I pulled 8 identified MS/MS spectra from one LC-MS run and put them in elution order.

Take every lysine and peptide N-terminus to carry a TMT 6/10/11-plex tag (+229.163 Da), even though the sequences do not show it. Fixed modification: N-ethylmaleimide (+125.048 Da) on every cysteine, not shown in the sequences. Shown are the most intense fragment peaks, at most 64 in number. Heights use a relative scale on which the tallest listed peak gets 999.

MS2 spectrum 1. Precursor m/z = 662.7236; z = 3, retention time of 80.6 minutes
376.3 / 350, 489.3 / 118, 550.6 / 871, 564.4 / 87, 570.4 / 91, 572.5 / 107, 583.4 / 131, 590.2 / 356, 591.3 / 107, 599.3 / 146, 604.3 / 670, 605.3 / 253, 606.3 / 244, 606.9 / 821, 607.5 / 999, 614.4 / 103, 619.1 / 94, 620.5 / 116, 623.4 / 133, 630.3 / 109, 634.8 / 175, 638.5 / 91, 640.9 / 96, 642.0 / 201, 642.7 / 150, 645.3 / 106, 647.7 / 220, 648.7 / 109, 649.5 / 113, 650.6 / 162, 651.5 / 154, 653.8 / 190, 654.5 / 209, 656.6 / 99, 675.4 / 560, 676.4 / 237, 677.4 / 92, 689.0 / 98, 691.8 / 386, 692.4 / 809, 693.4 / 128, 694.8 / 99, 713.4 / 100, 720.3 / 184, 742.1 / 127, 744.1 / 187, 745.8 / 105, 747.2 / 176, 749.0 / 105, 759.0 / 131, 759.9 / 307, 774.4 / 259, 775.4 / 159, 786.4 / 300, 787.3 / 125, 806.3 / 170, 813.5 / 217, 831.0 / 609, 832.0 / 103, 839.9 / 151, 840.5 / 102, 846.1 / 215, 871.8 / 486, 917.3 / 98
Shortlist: {"QVAASTAQLLVACK": "99%"}
Cleavages seen: 6 of 13
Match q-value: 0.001
Labelled peaks:
376.3 y1
604.3 y2
675.4 y3
774.4 y4
599.3 b4
550.6 b9++
606.9 b10++
691.8 b12++
605.3 y2 13C
676.4 y3 13C
775.4 y4 13C

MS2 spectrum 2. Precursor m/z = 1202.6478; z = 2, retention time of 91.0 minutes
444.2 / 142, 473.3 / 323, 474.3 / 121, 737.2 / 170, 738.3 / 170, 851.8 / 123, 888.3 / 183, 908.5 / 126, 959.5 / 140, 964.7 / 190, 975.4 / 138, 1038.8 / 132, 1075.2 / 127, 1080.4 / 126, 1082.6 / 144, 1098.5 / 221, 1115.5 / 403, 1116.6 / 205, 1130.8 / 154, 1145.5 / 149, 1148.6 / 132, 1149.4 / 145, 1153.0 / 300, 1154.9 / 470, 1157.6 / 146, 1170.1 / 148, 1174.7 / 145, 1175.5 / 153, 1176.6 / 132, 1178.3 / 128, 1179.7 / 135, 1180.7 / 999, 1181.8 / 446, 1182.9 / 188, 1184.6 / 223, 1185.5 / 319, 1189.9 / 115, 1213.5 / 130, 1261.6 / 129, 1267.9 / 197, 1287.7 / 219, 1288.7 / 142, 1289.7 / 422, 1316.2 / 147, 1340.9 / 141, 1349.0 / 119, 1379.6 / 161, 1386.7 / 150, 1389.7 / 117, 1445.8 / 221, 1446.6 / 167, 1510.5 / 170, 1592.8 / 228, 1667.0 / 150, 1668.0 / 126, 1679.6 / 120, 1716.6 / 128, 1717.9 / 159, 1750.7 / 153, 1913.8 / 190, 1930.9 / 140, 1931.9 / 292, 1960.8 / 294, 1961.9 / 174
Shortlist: {"LTPISAFSQDNIYEVQPPR": "90%"}
Cleavages seen: 7 of 18
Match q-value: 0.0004
Taxon: Mus musculus
Labelled peaks:
888.3 y7
1115.5 y9
1445.8 y12
1592.8 y13
1750.7 y15
1960.8 y17
444.2 b2
959.5 b7
1174.7 b9
1289.7 b10
1098.5 y9-NH3
1213.5 y10-NH3
1157.6 b9-NH3
1386.7 b11-NH3
1116.6 y9 13C
1446.6 y12 13C
1961.9 y17 13C

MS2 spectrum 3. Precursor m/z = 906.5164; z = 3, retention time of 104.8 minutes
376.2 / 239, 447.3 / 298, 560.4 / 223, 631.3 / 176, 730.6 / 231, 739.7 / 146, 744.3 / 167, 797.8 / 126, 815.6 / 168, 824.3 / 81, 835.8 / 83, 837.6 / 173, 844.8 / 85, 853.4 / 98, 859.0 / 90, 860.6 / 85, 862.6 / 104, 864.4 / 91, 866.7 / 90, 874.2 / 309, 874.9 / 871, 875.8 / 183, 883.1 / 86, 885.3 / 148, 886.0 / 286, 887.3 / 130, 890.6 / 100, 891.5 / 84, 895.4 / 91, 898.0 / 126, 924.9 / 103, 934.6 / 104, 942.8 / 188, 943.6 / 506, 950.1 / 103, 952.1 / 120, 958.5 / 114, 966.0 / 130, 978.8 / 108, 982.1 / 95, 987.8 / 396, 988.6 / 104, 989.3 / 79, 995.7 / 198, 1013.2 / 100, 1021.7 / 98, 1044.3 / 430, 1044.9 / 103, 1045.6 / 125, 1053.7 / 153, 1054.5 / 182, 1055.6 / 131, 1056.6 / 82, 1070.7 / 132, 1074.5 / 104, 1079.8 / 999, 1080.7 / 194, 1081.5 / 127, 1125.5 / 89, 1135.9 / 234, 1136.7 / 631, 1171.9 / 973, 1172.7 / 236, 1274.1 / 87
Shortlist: {"QLQELNVAYNGAGDTVALALAK": "90%"}
Cleavages seen: 9 of 21
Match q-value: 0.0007
Taxon: Mus musculus
Labelled peaks:
376.2 y1
447.3 y2
560.4 y3
631.3 y4
815.6 y6
995.7 y18++
1054.5 b7
730.6 b11++
952.1 b16++
987.8 b17++
1044.3 b18++
1079.8 b19++
1171.9 b21++
1070.7 b19-H2O++
1055.6 b7 13C

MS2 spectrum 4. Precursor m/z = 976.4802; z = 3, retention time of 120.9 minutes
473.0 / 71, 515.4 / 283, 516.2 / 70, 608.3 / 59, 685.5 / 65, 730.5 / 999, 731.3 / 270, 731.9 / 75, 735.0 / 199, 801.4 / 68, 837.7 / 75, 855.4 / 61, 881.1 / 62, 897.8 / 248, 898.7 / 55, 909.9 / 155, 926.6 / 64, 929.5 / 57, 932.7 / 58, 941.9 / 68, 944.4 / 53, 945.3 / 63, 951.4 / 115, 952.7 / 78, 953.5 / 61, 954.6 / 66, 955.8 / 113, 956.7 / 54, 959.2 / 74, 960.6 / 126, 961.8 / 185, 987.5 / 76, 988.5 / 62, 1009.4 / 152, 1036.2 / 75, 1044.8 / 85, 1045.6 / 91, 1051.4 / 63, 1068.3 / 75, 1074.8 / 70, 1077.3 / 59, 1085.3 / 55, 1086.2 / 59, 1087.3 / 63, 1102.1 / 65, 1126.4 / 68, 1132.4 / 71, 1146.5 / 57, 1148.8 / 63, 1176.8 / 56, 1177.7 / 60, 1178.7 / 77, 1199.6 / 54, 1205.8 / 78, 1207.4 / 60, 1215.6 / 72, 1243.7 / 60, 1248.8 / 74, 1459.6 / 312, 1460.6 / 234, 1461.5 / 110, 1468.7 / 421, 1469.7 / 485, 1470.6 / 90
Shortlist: {"SVVPWVNDQDVPFCPDCGNK": "90%"}
Cleavages seen: 6 of 19
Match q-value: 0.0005
Taxon: Mus musculus
Labelled peaks:
987.5 y6
1215.6 y7
1459.6 y9
730.5 y9++
959.2 y13++
1207.4 y17++
515.4 b3
685.5 b10++
1468.7 b11
735.0 b11++
516.2 b3 13C
1460.6 y9 13C

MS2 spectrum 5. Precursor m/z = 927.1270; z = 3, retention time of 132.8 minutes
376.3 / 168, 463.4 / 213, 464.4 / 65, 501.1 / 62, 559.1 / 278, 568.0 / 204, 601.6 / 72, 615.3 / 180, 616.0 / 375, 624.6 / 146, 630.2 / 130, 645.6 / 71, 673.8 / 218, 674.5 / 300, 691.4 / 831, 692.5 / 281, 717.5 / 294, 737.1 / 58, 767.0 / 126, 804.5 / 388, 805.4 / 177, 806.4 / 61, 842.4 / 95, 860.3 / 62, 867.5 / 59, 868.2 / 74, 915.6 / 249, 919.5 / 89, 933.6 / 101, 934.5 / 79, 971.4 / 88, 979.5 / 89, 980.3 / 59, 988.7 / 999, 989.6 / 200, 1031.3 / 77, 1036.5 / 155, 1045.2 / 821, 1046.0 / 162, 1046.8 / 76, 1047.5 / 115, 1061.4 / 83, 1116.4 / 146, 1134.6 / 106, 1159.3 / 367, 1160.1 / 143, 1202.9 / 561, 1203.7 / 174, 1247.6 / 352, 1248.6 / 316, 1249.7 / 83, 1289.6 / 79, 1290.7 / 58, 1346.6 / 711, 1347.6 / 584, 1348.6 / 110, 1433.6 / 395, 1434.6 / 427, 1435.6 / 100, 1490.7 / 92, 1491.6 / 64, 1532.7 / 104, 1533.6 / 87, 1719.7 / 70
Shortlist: {"LCGSGFQSIVSGCQEICSK": "99%"}
Cleavages seen: 13 of 18
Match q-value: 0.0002
Taxon: Mus musculus
Labelled peaks:
376.3 y1
463.4 y2
691.4 y3
804.5 y4
933.6 y5
1061.4 y6
1289.6 y7
645.6 y7++
1346.6 y8
1433.6 y9
1532.7 y10
767.0 y10++
919.5 b6
1047.5 b7
1134.6 b8
1247.6 b9
624.6 b9++
1490.7 b12
860.3 b13++
988.7 b15++
1045.2 b16++
1159.3 b17++
1202.9 b18++
1116.4 b8-H2O
615.3 b9-H2O++
737.1 b12-H2O++
979.5 b15-H2O++
673.8 b10++ or y8++
717.5 b11++ or y9++
464.4 y2 13C
692.5 y3 13C
805.4 y4 13C
1248.6 b9 13C
1290.7 y7 13C
1347.6 y8 13C
1434.6 y9 13C
1491.6 b12 13C
1533.6 y10 13C

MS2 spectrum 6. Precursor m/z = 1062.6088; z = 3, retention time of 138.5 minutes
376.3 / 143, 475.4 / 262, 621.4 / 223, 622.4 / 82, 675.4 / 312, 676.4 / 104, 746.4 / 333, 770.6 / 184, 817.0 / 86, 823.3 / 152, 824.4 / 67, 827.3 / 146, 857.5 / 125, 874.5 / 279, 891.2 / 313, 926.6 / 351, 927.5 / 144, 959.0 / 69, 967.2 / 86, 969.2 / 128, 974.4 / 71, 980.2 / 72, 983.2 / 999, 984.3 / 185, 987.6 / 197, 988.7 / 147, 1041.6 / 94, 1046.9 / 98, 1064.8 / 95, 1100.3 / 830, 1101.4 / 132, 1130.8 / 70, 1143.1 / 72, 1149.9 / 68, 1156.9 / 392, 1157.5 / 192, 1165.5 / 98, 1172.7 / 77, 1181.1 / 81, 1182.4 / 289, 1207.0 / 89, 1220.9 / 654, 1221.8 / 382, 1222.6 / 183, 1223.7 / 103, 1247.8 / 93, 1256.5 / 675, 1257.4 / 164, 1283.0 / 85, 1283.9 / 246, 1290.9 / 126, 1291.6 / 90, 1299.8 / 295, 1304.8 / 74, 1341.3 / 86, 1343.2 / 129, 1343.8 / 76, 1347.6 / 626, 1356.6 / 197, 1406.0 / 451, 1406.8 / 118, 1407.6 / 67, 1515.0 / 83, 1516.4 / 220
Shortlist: {"YLDSDTEKELQALYALQASIVK": "99%"}
Cleavages seen: 14 of 21
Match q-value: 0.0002
Taxon: Mus musculus
Labelled peaks:
376.3 y1
475.4 y2
675.4 y4
746.4 y5
874.5 y6
987.6 y7
1221.8 y9
1182.4 y17++
621.4 b3
823.3 b5
770.6 b9++
891.2 b11++
926.6 b12++
983.2 b13++
1064.8 b14++
1100.3 b15++
1156.9 b16++
1220.9 b17++
1256.5 b18++
1299.8 b19++
1356.6 b20++
857.5 y6-NH3
1290.9 b19-H2O++
1406.0 b21++ or y11
622.4 b3 13C
676.4 y4 13C
824.4 b5 13C
988.7 y7 13C
1222.6 y9 13C

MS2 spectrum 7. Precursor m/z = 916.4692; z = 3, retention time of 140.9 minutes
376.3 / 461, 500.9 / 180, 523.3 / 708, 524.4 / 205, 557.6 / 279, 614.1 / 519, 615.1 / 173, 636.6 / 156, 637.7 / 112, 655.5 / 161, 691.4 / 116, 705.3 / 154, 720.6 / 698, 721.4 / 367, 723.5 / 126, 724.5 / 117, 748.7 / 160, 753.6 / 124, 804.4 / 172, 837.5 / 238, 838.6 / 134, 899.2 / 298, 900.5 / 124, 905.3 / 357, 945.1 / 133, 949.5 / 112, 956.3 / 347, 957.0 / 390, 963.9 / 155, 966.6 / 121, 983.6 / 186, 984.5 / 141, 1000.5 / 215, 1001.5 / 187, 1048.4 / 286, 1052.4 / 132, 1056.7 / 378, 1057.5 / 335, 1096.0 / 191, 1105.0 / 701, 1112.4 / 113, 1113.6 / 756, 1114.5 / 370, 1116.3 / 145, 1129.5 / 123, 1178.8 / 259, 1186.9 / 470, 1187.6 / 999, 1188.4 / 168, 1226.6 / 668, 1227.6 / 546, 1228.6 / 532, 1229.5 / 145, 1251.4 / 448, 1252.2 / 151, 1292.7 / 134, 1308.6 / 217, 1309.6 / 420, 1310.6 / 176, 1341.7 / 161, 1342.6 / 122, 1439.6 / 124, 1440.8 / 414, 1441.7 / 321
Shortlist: {"GQCDLELINVCNENSLFK": "99%"}
Cleavages seen: 10 of 17
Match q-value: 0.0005
Labelled peaks:
376.3 y1
523.3 y2
636.6 y3
723.5 y4
837.5 y5
966.6 y6
1308.6 y8
1000.5 b6
1113.6 b7
1226.6 b8
1439.6 b10
720.6 b10++
956.3 b13++
1056.7 b15++
1186.9 b17++
949.5 y6-NH3
524.4 y2 13C
838.6 y5 13C
1114.5 b7 13C
1227.6 b8 13C

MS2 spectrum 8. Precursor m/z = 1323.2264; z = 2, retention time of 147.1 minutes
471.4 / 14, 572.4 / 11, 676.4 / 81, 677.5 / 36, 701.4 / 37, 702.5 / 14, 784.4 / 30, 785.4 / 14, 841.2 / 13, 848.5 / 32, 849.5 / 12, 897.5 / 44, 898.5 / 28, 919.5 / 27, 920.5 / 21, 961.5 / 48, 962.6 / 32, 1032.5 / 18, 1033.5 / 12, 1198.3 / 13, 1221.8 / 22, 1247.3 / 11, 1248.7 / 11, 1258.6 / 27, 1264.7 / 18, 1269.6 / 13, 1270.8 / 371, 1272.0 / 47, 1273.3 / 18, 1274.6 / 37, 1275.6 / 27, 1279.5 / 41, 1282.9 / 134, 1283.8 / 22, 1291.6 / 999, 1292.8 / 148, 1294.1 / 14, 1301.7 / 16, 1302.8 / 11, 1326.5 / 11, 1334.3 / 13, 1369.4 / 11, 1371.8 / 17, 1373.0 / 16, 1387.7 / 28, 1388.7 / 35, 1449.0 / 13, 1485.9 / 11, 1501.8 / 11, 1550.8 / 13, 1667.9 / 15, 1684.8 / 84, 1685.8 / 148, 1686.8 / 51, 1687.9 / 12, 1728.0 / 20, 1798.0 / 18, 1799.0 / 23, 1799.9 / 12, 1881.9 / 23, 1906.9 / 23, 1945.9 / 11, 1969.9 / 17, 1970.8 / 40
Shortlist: {"QLTEM(ox)LPSILNQLGADSLTSLR": "90%"}
Cleavages seen: 8 of 21
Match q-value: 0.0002
Taxon: Mus musculus
Labelled peaks:
676.4 y6
919.5 y9
1032.5 y10
1274.6 y12
1387.7 y13
1684.8 y16
701.4 b4
848.5 b5
961.5 b6
1258.6 b9
677.5 y6 13C
702.5 b4 13C
849.5 b5 13C
920.5 y9 13C
962.6 b6 13C
1033.5 y10 13C
1275.6 y12 13C

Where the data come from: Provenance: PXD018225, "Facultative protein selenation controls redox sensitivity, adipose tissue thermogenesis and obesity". Sample from Mus musculus. Protease for the digest: trypsin. Spectra were acquired by CID fragmentation; the instrument was LTQ Orbitrap Velos. Expect fragment mass errors of up to 0.5 m/z.